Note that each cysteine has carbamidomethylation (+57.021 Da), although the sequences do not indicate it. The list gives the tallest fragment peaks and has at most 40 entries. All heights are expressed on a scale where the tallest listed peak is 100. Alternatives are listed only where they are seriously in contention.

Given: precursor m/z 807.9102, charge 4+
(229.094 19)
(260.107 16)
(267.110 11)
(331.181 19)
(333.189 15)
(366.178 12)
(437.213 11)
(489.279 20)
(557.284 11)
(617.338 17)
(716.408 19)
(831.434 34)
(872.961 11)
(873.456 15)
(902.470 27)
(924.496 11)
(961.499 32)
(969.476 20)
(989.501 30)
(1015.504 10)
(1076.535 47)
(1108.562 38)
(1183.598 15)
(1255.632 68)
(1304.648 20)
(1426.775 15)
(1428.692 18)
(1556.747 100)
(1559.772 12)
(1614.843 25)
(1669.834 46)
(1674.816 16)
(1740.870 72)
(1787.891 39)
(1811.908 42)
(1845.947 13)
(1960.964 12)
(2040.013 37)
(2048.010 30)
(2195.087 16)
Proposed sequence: (ac)-SHVAVENVHGLDQQLAALDLSSADVQGVTGR
Certainty: near certain
Elemental formula: C136H222N42O49
Mass error: -1.7 ppm
Matched intensity: 57%
Protein: RNA helicase (ddx3xb, A0A8M2BG36)
Protein positions: 2-32
Taxon: Danio rerio
Measured neutral mass: 3227.612 Da
Order taken from the database: S1-H2, V5-H9, G10-Q13, G27-V28, T29-R31
Labelled peaks:
y3: 333.19
y5: 489.28
y6: 617.34
y7: 716.41
y8: 831.43
y9: 902.47
y10: 989.50
y11: 1076.54
y13: 1304.65
b2: 267.11
b3: 366.18
b4: 437.21
b9: 1015.50
b13: 1428.69
b14: 1556.75
b15: 1669.83
b15^3+: 557.28
b16: 1740.87
b17: 1811.91
b19: 2040.01

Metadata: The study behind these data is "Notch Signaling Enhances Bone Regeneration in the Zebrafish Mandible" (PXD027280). The sample was sourced from Danio rerio. Sample details: material: regenerating mandible tissue. Digestion protease: trypsin. MS/MS acquired on Q Exactive HF. The software merged each recognised isotope cluster into one peak at charge 1.